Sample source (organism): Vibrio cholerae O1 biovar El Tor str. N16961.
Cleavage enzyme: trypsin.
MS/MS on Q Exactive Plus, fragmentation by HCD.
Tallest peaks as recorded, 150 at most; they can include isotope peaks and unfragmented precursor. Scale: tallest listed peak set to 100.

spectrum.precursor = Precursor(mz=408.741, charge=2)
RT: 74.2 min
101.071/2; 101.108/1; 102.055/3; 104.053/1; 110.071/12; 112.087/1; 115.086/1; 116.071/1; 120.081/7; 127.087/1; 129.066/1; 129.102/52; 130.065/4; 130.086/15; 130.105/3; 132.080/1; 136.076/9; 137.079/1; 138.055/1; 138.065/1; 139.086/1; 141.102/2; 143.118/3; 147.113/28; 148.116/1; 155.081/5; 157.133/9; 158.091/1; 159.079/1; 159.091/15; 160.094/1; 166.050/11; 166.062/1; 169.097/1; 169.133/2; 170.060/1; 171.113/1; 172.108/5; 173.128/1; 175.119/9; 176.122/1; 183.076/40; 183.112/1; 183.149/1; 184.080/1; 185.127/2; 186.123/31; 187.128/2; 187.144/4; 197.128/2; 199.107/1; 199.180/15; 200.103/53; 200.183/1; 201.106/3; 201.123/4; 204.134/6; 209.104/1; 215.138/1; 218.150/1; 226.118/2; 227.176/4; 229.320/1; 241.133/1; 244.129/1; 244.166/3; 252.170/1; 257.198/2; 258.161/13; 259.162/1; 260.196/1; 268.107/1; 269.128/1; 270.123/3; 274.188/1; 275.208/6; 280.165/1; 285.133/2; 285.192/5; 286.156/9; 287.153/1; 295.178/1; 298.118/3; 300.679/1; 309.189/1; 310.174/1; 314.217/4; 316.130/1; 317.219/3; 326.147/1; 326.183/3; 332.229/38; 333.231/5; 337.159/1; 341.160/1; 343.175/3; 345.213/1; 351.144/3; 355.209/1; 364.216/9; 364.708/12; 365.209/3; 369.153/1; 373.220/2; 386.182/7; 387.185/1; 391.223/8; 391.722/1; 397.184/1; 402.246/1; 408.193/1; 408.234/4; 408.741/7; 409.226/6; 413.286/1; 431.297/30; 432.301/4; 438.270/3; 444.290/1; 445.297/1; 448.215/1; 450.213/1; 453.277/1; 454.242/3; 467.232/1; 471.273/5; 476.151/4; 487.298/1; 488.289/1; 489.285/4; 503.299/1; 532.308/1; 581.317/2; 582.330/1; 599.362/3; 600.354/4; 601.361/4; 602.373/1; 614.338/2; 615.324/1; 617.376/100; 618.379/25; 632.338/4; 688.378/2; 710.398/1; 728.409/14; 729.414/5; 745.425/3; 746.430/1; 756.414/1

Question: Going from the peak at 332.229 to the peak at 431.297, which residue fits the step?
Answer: Delta = 99.068; match: valine (V) (residue mass 99.068).

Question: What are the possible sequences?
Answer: AQWVGKK
Match confidence: 99%

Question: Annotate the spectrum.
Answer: 101.07 -> Imm-Q; 101.11 -> Imm-K; 129.10 -> y1-H2O+; 130.09 -> y1-NH3+; 130.11 -> y1-H2O+ isotope; 147.11 -> y1+; 148.12 -> y1+ isotope; 159.09 -> Imm-W; 160.09 -> Imm-W isotope; 172.11 -> a2+; 183.08 -> b2-NH3+; 184.08 -> b2-NH3+ isotope; 186.12 -> int(GK); 187.13 -> int(GK) isotope; 200.10 -> b2+; 201.11 -> b2+ isotope; 257.20 -> y2-H2O+; 258.16 -> int(WV-CO); 259.16 -> int(WV-CO) isotope; 275.21 -> y2+; 285.19 -> int(VGK); 286.16 -> int(WV); 300.68 -> y5-NH3++; 309.19 -> y5++; 314.22 -> y3-H2O+; 332.23 -> y3+; 333.23 -> y3+ isotope; 343.18 -> int(WVG); 364.71 -> y6-NH3++; 365.21 -> y6-NH3++ isotope; 369.15 -> b3-NH3+; 373.22 -> y6++; 386.18 -> b3+; 387.19 -> b3+ isotope; 408.74 -> prec++; 413.29 -> y4-H2O+; 431.30 -> y4+; 432.30 -> y4+ isotope; 471.27 -> int(WVGK); 600.35 -> y5-NH3+; 617.38 -> y5+; 618.38 -> y5+ isotope; 728.41 -> y6-NH3+; 729.41 -> y6-NH3+ isotope

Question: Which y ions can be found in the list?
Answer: y1, y2, y3, y4, y5 and y6.

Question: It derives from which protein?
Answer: Na(+)-translocating NADH-quinone reductase subunit C (nqrC, P0C6E0), residues 187 to 193.

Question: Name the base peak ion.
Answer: The peak at m/z 617.376 belongs to y5+, i.e. the last 5 residues (WVGKK), charge 1+.

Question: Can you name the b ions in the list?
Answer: b2 and b3.